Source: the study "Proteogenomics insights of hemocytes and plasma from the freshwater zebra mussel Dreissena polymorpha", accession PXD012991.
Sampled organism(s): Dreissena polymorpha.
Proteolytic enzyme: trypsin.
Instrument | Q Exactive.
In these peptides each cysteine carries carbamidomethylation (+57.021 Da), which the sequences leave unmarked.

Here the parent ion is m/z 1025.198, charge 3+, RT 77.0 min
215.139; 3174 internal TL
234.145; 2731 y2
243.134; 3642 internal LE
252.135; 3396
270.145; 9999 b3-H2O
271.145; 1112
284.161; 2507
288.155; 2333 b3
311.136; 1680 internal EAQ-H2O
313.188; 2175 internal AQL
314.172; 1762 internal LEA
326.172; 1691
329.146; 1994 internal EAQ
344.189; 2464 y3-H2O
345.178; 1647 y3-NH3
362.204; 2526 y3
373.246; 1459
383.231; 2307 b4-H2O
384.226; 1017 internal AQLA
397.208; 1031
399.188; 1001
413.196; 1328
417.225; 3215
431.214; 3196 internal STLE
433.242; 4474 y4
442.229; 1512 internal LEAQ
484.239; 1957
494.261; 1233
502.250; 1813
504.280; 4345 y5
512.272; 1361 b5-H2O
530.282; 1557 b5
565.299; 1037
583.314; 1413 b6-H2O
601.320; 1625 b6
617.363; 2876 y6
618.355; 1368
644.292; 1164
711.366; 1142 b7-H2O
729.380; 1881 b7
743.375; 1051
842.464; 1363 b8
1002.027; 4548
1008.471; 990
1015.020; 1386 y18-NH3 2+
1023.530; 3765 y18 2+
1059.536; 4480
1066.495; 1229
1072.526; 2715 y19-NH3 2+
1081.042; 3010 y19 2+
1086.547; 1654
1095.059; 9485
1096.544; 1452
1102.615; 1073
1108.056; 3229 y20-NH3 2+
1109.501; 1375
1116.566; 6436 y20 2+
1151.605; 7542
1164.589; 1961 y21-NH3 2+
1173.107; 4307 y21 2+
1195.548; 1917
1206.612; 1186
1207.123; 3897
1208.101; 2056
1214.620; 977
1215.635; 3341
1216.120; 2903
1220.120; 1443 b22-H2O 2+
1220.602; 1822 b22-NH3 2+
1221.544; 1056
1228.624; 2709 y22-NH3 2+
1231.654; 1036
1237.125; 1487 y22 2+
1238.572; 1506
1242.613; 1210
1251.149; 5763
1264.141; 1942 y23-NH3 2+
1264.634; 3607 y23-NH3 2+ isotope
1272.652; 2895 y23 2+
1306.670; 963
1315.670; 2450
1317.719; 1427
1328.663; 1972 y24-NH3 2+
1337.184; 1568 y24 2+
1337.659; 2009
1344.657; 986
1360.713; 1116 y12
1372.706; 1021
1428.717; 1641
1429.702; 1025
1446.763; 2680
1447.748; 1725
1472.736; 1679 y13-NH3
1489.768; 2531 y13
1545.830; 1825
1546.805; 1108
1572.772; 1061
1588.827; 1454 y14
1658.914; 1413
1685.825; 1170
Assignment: VSTLEAQLADSQELVEEETRGK(+43.01)LAAQSK [0.70]
Precursor neutral mass: 3072.572 Da